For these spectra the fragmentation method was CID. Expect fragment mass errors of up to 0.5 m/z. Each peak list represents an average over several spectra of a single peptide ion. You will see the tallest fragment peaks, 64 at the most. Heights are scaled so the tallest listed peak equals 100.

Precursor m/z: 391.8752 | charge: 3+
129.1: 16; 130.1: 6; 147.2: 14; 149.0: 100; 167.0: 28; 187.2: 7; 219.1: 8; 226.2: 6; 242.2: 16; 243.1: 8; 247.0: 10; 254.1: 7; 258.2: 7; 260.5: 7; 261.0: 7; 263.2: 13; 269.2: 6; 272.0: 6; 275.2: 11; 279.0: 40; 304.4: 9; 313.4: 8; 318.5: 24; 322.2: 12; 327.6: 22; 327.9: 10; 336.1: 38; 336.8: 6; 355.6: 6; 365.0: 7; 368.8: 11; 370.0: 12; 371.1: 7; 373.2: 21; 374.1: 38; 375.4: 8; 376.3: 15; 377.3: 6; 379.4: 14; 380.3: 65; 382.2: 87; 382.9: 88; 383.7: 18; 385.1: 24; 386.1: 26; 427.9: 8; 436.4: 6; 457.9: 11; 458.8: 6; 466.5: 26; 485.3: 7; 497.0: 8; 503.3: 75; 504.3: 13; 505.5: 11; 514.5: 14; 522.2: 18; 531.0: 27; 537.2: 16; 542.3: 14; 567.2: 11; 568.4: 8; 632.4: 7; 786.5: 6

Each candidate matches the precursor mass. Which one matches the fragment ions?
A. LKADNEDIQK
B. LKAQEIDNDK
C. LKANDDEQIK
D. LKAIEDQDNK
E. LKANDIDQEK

A, peptide LKADNEDIQK.

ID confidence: almost certain
Assignments:
y1: 147.2
y2: 275.2
y4: 503.3
y5: 632.4
y6^2+: 374.1
y9^2+: 531.0
b2: 242.2
b3: 313.4
b5: 542.3
b6^2+: 336.1
b7: 786.5
b9^2+: 514.5
y1-18: 129.1
y2-17: 258.2
y4-18: 485.3
parent-18^3+: 386.1
y4 isotope: 504.3